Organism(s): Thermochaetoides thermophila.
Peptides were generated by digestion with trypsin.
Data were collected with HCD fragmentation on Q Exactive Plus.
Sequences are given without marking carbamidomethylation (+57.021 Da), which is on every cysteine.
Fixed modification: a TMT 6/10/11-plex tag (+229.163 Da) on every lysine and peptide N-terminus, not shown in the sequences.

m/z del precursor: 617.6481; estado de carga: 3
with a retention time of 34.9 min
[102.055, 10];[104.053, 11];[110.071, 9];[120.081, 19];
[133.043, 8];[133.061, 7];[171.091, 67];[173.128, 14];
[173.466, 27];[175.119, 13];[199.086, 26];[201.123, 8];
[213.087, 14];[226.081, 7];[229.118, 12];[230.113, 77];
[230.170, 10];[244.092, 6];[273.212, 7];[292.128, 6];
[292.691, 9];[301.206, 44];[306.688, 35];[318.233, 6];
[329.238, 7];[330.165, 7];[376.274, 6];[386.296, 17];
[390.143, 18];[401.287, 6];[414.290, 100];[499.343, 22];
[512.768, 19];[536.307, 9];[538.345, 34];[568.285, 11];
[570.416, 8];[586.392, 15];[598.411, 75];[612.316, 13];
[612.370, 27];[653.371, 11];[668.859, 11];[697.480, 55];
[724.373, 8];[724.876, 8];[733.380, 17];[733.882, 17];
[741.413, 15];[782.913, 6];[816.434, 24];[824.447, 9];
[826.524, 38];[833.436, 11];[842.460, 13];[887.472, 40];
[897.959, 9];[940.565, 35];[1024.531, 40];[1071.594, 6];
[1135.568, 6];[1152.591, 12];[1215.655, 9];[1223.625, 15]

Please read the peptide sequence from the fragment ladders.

The 3+ precursor ion, m/z 617.6481, has neutral mass 1849.922 Da.

The y ions, taken from the C-terminus, build up from water plus a proton (19.018):
y1 133.061: +114.043 = N
y2 230.113: +97.052 = P
y3 390.143: +160.030 = C(+57.02)
Whole peptide (MH+) minus the last y ion: 1460.79 = an unresolved gap

b series, read from the N-terminus, beginning at a proton (1.007):
b1 329.238: +328.231 = V with the terminal +229.16
b3 499.343: +170.105 = a gap consistent with A + V, or G + L/I
b4 598.411: +99.068 = V
b5 697.480: +99.069 = V
b6 826.524: +129.044 = E
b7 940.565: +114.041 = N
b8 1071.594: +131.029 = M
b10 1215.655: +144.061 = a gap consistent with G + S

The complement of y 390.143 lies 246.14 from b 1215.655: a gap consistent with F + V

So far the sequence reads V<gap 170.105>VVENM<gap 144.061><gap 246.14>CPN, with masses in place of the unread parts.

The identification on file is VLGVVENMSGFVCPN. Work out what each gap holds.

170.105 Da is LG, whose residues add up to 170.106.
144.061 Da is SG, whose residues add up to 144.053.
246.14 Da is FV, whose residues add up to 246.137.
The whole peptide comes to 1849.927 Da, against 1849.922 measured.

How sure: 0.99
Interpreted peaks:
133.06 → y1 +N
230.11 → y2 +P
390.14 → y3 +C
329.24 → b1 +V
499.34 → b3 +LG
598.41 → b4 +V
697.48 → b5 +V
826.52 → b6 +E
940.57 → b7 +N
1071.59 → b8 +M
1215.66 → b10 +SG
213.09 → y2-NH3
570.42 → a4
292.13 → int. SGF
102.06 → Imm-E
104.05 → Imm-M
120.08 → Imm-F
133.04 → Imm-C(cam)
230.17 → cleaved tag